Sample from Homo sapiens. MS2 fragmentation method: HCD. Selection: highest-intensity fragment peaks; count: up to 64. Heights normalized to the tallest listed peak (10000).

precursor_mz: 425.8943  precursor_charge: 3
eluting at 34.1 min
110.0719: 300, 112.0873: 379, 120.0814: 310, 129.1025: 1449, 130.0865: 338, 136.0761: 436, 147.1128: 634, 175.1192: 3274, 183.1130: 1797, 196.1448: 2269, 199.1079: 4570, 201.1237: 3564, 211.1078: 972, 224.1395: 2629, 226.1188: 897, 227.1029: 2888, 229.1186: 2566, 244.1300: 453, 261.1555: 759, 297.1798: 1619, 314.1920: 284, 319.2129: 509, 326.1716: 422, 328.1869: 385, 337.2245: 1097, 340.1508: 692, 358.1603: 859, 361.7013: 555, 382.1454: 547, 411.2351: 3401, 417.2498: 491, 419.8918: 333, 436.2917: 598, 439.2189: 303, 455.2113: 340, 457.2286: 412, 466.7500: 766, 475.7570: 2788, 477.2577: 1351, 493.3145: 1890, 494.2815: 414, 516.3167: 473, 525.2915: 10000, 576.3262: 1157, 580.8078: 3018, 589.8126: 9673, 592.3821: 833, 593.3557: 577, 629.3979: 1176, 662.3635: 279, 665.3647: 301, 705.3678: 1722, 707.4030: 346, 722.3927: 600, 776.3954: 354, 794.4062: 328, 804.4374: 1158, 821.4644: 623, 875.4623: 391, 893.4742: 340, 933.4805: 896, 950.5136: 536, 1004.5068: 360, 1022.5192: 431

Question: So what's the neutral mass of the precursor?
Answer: Mass (neutral) 1274.661 Da, computed as (m/z − 1.00728) × 3.

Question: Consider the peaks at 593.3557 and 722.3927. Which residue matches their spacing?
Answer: The spacing comes out at 129.0370. That corresponds to glutamate (E), residue mass 129.0426.

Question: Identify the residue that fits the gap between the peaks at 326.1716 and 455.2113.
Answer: Here the gap is 129.0397, a match for glutamate (E) with its residue mass of 129.0426.

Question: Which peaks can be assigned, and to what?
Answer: 175.1192 y1 +R, 494.2815 y3 +YR, 593.3557 y4 +V, 297.1798 y4++, 722.3927 y5 +E, 361.7013 y5++, 821.4644 y6 +V, 411.2351 y6++, 950.5136 y7 +E, 475.7570 y7++, 525.2915 y8++ +V, 589.8126 y9++ +E, 227.1029 b2 +PE, 326.1716 b3 +V, 455.2113 b4 +E, 314.1920 y2-NH3, 477.2577 y3-NH3, 576.3262 y4-NH3, 705.3678 y5-NH3, 804.4374 y6-NH3, 933.4805 y7-NH3, 466.7500 y7-H2O++, 580.8078 y9-H2O++, 199.1079 a2, 419.8918 prec-H2O+++, 201.1237 internal EV-CO, 211.1078 internal EV-H2O, 229.1186 internal EV, 328.1869 internal VEV, 340.1508 internal EVE-H2O, 358.1603 internal EVE, 457.2286 internal EVEV, 112.0873 immonium R-NH3, 136.0761 immonium Y

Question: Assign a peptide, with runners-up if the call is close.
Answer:
1) PEVEVEVYRR [firm, 99%]

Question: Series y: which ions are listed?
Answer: y1, y3, y4, y5, y6, y7, y8 and y9.

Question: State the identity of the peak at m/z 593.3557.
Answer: The signal at m/z 593.3557 is annotated y4: the last 4 residues (VYRR), charge 1+.

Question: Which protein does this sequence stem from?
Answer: Uncharacterized protein KIAA0930 (KIAA0930, Q6ICG6), residues 76 to 85.